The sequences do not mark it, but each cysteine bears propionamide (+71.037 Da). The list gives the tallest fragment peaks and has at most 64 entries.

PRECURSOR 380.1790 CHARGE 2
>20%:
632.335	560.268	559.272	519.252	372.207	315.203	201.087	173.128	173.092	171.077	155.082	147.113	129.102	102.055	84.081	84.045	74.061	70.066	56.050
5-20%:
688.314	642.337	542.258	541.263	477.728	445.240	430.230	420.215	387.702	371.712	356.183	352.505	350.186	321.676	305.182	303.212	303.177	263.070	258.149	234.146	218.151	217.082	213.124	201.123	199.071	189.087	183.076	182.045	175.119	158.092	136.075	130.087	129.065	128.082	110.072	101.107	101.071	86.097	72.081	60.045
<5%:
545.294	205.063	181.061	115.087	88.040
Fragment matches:
  147.113 y1 +K
  218.151 y2 +A
  315.203 y3 +P
  430.230 y4 +D
  559.272 y5 +E
  688.314 y6 +E
  201.087 b2 +AE
  129.102 y1-H2O
  130.087 y1-NH3
  201.123 y2-NH3
  541.263 y5-H2O
  183.076 b2-H2O
  173.092 a2
  70.066 imm. P
  84.045 imm. E-H2O
  84.081 imm. K-NH3
  88.040 imm. D
  101.107 imm. K
  102.055 imm. E
ID: AEEDPAK
How sure: 0.99
Not ruled out: n/a
Mods: none; Chemical formula: C31H50N8O14; Monoisotopic mass: 758.3446 Da

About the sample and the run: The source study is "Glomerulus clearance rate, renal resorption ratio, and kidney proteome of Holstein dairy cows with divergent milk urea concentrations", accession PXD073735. The material is from Bos taurus. Conditions of this sample: strain: German Holstein; material: kidney cortex and medulla; medium: total mixed ration, 15% crude protein. The peptides result from digestion with trypsin. Data acquired on Q Exactive HF.